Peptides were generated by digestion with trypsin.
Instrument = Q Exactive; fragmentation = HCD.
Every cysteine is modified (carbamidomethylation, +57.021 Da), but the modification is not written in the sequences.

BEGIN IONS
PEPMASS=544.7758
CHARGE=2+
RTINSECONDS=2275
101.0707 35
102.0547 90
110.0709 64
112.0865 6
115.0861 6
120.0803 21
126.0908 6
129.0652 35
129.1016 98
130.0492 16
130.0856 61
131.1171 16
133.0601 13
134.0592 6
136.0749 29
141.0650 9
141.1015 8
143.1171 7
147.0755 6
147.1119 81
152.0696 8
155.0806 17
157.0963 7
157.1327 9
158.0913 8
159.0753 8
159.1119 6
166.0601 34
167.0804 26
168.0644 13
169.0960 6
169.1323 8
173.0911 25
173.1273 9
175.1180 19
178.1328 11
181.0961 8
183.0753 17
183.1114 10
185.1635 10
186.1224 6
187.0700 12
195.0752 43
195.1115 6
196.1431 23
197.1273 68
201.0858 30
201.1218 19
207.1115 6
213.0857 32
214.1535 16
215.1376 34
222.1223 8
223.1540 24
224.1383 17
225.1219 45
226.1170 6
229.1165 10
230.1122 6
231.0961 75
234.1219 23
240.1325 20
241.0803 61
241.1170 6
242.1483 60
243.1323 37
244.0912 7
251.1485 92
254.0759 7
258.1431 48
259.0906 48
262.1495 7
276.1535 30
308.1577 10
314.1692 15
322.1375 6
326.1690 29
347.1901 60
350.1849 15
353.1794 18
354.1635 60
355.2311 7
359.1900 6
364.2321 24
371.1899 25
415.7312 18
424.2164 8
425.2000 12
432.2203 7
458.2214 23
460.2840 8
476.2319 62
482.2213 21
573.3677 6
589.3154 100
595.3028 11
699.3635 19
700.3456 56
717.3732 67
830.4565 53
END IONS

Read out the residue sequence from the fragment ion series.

The neutral mass calculated from the precursor m/z 544.7758 and charge 2+ is 1087.537 Da.

y series, reading in from the C-terminus, initial value water plus a proton (19.018):
y1 147.1119: +128.0941 = K
y2 276.1535: +129.0416 = E
y3 347.1901: +71.0366 = A
y4 476.2319: +129.0418 = E
y5 589.3154: +113.0835 = L/I
y6 717.3732: +128.0578 = Q
y7 830.4565: +113.0833 = L/I
Subtracting the last y ion from MH+: 258.09 = tentatively E + E

Together the steps give <gap 258.09>LQLEAEK, with each open stretch written as its mass. Mass does not tell L from I, so L stands for either.

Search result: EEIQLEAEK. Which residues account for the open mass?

EE accounts for the 258.09 gap (calc. 258.085).
Whole peptide: calculated 1087.540 Da, measured 1087.537.

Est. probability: 0.99
Explained peaks: imm(Q) at 101.0707 | a1 at 102.0547 | y1-H2O at 129.1016 | y1-NH3 at 130.0856 | y1 at 147.1119 | internal EA-CO at 173.0911 | internal EA-H2O at 183.0753 | internal EA at 201.0858 | internal IQ-CO at 214.1535 | internal EI-CO at 215.1376 | internal EI-H2O at 225.1219 | a2 at 231.0961 | b2-H2O at 241.0803 | internal IQ at 242.1483 | internal EI at 243.1323 | y2-H2O at 258.1431 | b2 at 259.0906 | y2 at 276.1535 | internal LEA at 314.1692 | y3 at 347.1901 | y6-H2O^2 at 350.1849 | internal EIQ-H2O at 353.1794 | b3-H2O at 354.1635 | internal IQL at 355.2311 | y6^2 at 359.1900 | internal EIQ at 371.1899 | y7^2 at 415.7312 | y4-H2O at 458.2214 | y4 at 476.2319 | b4-H2O at 482.2213 | y5 at 589.3154 | b5-H2O at 595.3028 | y6-H2O at 699.3635 | y6-NH3 at 700.3456 | y6 at 717.3732 | y7 at 830.4565